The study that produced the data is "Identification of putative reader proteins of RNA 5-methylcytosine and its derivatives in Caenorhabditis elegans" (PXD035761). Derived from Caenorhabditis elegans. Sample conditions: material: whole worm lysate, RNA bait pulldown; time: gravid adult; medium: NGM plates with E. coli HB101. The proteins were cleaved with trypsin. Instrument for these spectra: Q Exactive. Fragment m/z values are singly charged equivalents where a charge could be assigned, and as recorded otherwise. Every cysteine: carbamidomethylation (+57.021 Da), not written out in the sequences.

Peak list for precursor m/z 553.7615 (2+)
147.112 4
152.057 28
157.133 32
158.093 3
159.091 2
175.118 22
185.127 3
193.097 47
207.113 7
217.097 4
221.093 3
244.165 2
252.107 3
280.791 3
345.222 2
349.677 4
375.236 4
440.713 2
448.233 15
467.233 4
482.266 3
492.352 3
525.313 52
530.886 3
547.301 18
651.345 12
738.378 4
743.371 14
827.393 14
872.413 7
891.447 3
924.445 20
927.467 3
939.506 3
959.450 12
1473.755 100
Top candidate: FSEYIYER (99%)
Mods: none
Calculated monoisotopic mass: 1105.5080 Da
Precursor mass error: +0.4 ppm
Matched intensity: 15%
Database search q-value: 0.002
Source protein: Nipped-B-like protein scc-2 (scc-2, Q95XZ5)
Location: 870-877
Neutral mass: 1105.508 Da
Stretches of unproven order: Y4-E7
Fragment annotation: 158.093 (y1-17), 175.118 (y1), 207.113 (a2), 217.097 (b2-18), 743.371 (y5), 872.413 (y6), 959.450 (y7)